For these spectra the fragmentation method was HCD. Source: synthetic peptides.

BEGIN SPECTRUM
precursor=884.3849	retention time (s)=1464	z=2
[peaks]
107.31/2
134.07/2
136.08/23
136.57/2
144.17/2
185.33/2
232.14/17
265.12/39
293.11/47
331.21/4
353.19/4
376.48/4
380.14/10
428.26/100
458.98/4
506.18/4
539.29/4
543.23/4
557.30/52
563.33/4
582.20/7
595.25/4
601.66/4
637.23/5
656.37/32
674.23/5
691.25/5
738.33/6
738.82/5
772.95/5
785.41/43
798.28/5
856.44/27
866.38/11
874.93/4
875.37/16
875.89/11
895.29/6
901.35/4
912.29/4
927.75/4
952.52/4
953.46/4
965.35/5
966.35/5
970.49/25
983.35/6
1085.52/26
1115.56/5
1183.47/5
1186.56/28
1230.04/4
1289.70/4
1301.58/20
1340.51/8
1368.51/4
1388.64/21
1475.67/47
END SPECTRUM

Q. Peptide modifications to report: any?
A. No, none.

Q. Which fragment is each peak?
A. 136.08 Y immonium, 232.14 y(2), 265.12 a(2), 293.11 b(2), 331.21 y(3), 380.14 b(3), 428.26 y(4), 539.29 y(5)-H2O, 557.30 y(5), 582.20 b(5), 656.37 y(6), 738.33 y(14)++, 785.41 y(7), 798.28 b(7), 856.44 y(8), 875.37 precursor-H2O++, 895.29 b(8)-NH3, 953.46 y(9)-NH3, 965.35 b(9)-H2O, 966.35 b(9)-H2O isotope, 970.49 y(9), 983.35 b(9), 1085.52 y(10), 1186.56 y(11), 1301.58 y(12), 1340.51 b(12), 1388.64 y(13), 1475.67 y(14)

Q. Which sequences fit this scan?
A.
1. YESSDTDNAEVEPVGR (confidence 0.99)

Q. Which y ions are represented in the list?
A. y2, y3, y4, y5, y6, y7, y8, y9, y10, y11, y12, y13 and y14.

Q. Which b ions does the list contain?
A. b2, b3, b5, b7, b9 and b12.

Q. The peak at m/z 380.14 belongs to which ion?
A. You are looking at b(3) at m/z 380.14, which corresponds to the first 3 residues (YES), charge 1+.

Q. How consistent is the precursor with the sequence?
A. Calculated m/z 884.3870 implies an error of -2.4 ppm.